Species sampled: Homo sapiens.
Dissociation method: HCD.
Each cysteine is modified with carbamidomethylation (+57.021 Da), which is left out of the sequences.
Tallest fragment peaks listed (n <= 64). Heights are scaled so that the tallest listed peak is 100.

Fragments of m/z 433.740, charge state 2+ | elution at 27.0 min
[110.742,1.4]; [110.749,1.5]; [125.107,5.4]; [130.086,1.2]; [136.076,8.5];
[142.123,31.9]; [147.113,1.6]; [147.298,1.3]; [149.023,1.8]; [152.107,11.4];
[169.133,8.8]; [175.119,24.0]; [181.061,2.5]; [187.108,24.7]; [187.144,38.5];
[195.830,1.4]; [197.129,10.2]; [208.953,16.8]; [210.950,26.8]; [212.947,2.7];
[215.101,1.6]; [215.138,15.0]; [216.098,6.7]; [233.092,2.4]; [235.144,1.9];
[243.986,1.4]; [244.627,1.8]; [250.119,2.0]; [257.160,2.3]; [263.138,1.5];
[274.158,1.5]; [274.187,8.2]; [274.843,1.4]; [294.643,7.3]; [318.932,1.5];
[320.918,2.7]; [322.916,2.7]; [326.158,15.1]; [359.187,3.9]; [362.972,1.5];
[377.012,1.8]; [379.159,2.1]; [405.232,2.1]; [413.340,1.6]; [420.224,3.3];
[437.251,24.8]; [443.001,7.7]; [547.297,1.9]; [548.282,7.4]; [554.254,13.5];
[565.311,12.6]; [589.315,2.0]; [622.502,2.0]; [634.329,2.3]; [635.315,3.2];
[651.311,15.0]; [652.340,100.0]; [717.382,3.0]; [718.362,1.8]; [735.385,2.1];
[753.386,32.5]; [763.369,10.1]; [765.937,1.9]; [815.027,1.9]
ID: LTSQYVR
Conf.: firm, 99%
Modified residues: none | Calculated mass: 865.4658 Da | Cleavages seen: 6 of 6 | Protein match: Vesicular integral-membrane protein VIP36 (LMAN2, Q12907) | Neutral mass: 865.465 Da | Residues whose order the peaks leave open: none
Annotation:
- 175.119: y1
- 274.187: y2
- 437.251: y3
- 565.311: y4
- 652.340: y5
- 753.386: y6
- 215.138: b2
- 257.160: y2-NH3
- 420.224: y3-NH3
- 547.297: y4-H2O
- 548.282: y4-NH3
- 634.329: y5-H2O
- 635.315: y5-NH3
- 735.385: y6-H2O
- 197.129: b2-H2O
- 187.144: a2
- 216.098: int. SQ
- 235.144: int. YV-CO
- 263.138: int. YV
- 379.159: int. SQY
- 136.076: immonium Y